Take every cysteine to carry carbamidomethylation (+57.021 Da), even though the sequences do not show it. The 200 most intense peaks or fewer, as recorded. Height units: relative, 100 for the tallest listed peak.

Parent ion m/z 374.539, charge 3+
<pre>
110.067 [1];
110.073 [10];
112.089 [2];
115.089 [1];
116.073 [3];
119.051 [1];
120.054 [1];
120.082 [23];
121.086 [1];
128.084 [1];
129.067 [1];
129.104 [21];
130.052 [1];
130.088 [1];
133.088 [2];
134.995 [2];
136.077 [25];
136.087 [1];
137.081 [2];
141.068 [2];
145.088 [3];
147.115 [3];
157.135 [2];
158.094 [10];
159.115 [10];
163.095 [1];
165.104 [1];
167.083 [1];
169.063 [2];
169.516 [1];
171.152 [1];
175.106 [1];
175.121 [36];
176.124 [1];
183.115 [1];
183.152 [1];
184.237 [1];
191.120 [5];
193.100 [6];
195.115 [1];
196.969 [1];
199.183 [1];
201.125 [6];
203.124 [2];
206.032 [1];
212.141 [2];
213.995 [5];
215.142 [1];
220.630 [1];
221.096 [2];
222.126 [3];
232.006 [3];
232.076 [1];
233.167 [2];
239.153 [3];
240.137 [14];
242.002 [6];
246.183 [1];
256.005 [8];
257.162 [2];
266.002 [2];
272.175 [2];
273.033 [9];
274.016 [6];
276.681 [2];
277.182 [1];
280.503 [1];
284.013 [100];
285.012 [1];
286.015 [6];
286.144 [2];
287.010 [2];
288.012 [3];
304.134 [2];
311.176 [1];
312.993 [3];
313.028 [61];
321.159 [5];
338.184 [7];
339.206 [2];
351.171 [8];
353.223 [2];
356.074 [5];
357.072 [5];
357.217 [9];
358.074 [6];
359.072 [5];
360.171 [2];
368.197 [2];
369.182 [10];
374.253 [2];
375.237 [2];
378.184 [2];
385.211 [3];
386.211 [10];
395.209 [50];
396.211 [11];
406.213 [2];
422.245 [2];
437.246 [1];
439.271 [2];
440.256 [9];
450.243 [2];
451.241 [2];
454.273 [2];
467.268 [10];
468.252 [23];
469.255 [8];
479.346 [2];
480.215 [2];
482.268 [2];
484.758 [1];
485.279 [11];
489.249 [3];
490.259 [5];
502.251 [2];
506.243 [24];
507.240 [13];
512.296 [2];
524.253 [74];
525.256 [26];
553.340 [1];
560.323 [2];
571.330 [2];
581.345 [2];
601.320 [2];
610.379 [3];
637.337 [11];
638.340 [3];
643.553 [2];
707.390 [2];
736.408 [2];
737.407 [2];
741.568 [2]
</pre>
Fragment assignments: {"112.089": "imm. R-NH3", "120.082": "b2-H2O++", "136.077": "imm. Y", "137.081": "imm. Y isotope", "158.094": "y1-NH3", "175.121": "y1", "176.124": "y1 isotope", "193.100": "int GY-CO", "221.096": "int GY", "239.153": "b2-H2O", "240.137": "b2-NH3", "257.162": "b2", "321.159": "y2-NH3", "338.184": "y2", "339.206": "int KEV-H2O", "357.217": "int KEV", "368.197": "b3-H2O", "369.182": "b3-NH3", "378.184": "y3-NH3", "386.211": "b3", "395.209": "y3", "396.211": "y3 isotope", "467.268": "b4-H2O", "468.252": "b4-NH3", "469.255": "b4-NH3 isotope", "485.279": "b4", "506.243": "y4-H2O", "524.253": "y4", "525.256": "y4 isotope", "581.345": "b5-NH3", "637.337": "y5", "638.340": "y5 isotope", "736.408": "y6"}
Assignment: QKEVIEGYR
Confidence: near certain
Chemical formula: C49H80N14O16; Calculated monoisotopic mass: 1120.5877 Da; Intensity explained: 49%; Backbone bonds with an ion: 7 of 8; Source protein: Transforming acidic coiled-coil-containing protein 3 (TACC3, Q9Y6A5); Organism: Homo sapiens

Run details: The sample derives from Homo sapiens. Protease: trypsin. The technique used to fragment the peptides was HCD.